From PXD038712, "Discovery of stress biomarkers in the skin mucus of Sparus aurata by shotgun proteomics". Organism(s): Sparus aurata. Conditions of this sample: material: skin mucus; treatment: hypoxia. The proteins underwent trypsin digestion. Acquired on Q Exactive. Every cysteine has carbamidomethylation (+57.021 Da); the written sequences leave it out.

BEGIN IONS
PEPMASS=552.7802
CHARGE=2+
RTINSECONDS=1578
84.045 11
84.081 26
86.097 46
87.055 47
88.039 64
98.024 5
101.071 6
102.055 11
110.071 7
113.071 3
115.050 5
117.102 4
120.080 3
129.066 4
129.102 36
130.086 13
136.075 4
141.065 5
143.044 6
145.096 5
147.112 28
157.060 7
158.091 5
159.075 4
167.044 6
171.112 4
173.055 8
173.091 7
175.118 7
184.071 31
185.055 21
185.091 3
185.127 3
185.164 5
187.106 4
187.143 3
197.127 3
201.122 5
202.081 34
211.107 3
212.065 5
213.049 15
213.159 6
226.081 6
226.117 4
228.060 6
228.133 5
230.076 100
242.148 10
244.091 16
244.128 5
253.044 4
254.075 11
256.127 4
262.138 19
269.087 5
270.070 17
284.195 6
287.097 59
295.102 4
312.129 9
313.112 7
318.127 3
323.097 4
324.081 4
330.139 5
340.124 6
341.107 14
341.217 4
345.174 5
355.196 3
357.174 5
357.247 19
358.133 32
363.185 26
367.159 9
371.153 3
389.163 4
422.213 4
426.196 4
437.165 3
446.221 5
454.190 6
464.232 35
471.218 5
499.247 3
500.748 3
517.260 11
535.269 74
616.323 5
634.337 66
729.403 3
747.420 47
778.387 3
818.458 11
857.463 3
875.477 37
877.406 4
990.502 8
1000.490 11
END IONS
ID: NDGALVATTDK (confidence 99%)
Mods: none
Precursor error: -0.0 ppm
Cleavages seen: 10 of 10
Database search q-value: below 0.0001
From protein: Fascin (FSCN1, A0A671WDE7)
Taxon: Sparus aurata
Peak assignments:
K-NH3 immonium: 84.081
L/I immonium: 86.097
a1: 87.055
D immonium: 88.039
internal GA-CO: 101.071
internal GA: 129.066
y1-H2O: 129.102
y1-NH3: 130.086
internal AT-CO: 145.096
y1: 147.112
internal VA: 171.112
internal DG: 173.055
internal AT: 173.091
internal AL: 185.127
internal LV-CO: 185.164
a2: 202.081
b2-H2O: 212.065
b2-NH3: 213.049
internal LV: 213.159
b2: 230.076
internal GAL: 242.148
internal DGA: 244.091
y2-H2O: 244.128
y2: 262.138
b3-H2O: 269.087
b3-NH3: 270.070
internal ALV: 284.195
b3: 287.097
internal TTD: 318.127
a4: 330.139
b4-H2O: 340.124
b4-NH3: 341.107
internal GALV: 341.217
y3-H2O: 345.174
internal DGAL: 357.174
b4: 358.133
y3: 363.185
internal ATTD: 389.163
y4-H2O: 446.221
b5-NH3: 454.190
y4: 464.232
b5: 471.218
y5-H2O: 517.260
y5: 535.269
y6-H2O: 616.323
y6: 634.337
y7-H2O: 729.403
y7: 747.420
y8: 818.458
y9-H2O: 857.463
y9: 875.477
y10: 990.502